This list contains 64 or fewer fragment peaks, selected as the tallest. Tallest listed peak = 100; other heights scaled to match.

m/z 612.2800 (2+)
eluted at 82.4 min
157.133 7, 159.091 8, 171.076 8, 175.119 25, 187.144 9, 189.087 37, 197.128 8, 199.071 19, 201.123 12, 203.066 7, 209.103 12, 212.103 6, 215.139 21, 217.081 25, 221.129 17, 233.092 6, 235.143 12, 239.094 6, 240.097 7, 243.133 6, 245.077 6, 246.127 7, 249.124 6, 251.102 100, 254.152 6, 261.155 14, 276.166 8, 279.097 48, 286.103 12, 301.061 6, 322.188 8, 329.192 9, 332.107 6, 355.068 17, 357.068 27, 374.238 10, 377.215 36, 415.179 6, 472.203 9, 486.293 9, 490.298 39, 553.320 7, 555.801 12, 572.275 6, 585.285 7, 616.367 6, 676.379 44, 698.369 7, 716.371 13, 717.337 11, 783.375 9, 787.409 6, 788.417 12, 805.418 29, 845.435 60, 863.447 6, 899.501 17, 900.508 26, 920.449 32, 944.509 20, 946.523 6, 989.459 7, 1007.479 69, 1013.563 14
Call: DTSDEWITTR
Probability correct: 99%
Alternatives: -
Modified residues: none
Protein: Beta-ketoacyl-[acyl-carrier-protein] synthase III (fabH, O67185)
Position in protein: 27-36
Taxon: Aquifex aeolicus
Precursor neutral mass: 1222.545 Da
Specificity: one end was not made by the enzyme
Peak identities:
- imm W, 159.091
- y1, 175.119
- a2, 189.087
- b2-H2O, 199.071
- b2, 217.081
- y2, 276.166
- b3-H2O, 286.103
- internal-SDE, 332.107
- y3, 377.215
- y4, 490.298
- y5, 676.379
- y6-H2O, 787.409
- y6, 805.418
- y7, 920.449
- y8-H2O, 989.459
- y8, 1007.479

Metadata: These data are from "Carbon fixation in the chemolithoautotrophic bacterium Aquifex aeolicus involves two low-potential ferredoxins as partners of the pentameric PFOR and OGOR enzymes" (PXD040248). The sample comes from Aquifex aeolicus. The sample: strain: VF5; material: cells; medium: SME mineral medium with thiosulfate under H2/CO2; time: late exponential phase; extract: total protein extract (5% SDS), S-Trap digestion. The digestion used trypsin. Acquired on Q Exactive with HCD.